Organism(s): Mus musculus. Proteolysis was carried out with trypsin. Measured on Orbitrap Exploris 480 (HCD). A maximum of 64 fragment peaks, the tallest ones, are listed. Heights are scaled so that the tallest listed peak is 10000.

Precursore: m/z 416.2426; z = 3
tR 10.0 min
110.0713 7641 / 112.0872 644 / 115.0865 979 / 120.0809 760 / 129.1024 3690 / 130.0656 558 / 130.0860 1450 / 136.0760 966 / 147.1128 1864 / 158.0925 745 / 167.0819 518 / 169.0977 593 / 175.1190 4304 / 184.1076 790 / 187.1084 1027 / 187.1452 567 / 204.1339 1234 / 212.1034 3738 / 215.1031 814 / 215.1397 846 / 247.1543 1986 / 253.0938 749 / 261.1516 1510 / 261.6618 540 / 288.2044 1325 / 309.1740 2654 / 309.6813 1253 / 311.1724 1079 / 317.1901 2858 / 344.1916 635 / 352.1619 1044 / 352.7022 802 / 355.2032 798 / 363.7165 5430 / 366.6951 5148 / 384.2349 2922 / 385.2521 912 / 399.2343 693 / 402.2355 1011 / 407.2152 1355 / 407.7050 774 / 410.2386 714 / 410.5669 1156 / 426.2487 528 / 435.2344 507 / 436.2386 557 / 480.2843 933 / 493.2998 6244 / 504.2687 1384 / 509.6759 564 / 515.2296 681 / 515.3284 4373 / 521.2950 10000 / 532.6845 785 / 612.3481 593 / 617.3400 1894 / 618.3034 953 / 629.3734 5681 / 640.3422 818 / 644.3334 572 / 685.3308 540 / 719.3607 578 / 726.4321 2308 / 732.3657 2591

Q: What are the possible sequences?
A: RLNHPNVVAAR
ID confidence: very strong

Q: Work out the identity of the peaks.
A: 110.0713 -> Imm-H, 112.0872 -> Imm-R-NH3, 158.0925 -> y1-NH3, 175.1190 -> y1, 184.1076 -> b3-NH3++, 212.1034 -> int PN, 261.1516 -> b4++, 309.6813 -> b5++, 311.1724 -> int PNV, 317.1901 -> y3, 355.2032 -> y7-NH3++, 363.7165 -> y7++, 366.6951 -> b6++, 384.2349 -> b3, 399.2343 -> y4-NH3, 410.2386 -> parent-H2O+++, 410.5669 -> parent-NH3+++, 493.2998 -> a4, 504.2687 -> b4-NH3, 515.3284 -> y5, 521.2950 -> b4, 612.3481 -> y6-NH3, 629.3734 -> y6, 726.4321 -> y7